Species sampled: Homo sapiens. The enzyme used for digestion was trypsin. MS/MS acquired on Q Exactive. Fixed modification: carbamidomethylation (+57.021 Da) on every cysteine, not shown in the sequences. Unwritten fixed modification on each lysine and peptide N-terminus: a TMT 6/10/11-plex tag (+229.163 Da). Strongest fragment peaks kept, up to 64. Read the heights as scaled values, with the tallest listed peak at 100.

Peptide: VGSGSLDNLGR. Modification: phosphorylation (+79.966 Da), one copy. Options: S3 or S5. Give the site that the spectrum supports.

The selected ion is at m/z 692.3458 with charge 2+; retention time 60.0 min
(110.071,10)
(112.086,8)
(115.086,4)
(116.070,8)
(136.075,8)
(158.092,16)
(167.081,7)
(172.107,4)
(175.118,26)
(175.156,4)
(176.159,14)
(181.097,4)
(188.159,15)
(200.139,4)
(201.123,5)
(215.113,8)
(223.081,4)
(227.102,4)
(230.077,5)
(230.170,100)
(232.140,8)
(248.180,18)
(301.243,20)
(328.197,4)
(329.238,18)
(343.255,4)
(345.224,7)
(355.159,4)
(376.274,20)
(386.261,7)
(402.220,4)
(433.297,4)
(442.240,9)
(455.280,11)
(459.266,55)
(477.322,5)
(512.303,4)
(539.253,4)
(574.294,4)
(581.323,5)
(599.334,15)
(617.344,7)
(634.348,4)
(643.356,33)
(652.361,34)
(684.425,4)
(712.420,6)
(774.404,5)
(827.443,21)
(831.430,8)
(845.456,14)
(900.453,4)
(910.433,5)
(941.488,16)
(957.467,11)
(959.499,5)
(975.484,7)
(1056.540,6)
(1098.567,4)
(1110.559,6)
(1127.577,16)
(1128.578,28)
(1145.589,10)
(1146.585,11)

For y7 at 774.404 and y8 at 831.430, S3 gives a match and placement on S5 gives none. The site is S3, that is, VGS(ph)GSLDNLGR.

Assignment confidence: 0.99
Labelled peaks: y1 (175.118); y2 (232.140); y3 (345.224); y4 (459.266); y5 (574.294); y7 (774.404); y8 (831.430); b1 (329.238); b2 (386.261); y1-NH3 (158.092); y2-NH3 (215.113); y3-NH3 (328.197); y4-NH3 (442.240); y9-H3PO4 (900.453); y10-H3PO4 (957.467); b3-H3PO4 (455.280); b4-H3PO4 (512.303); b5-H3PO4 (599.334); b6-H3PO4 (712.420); b7-H3PO4 (827.443); b8-H3PO4 (941.488); a1 (301.243); p-H3PO4++ (643.356); int(SL) (201.123); int(DN) (230.077); R-NH3 immonium (112.086); intact tag (230.170)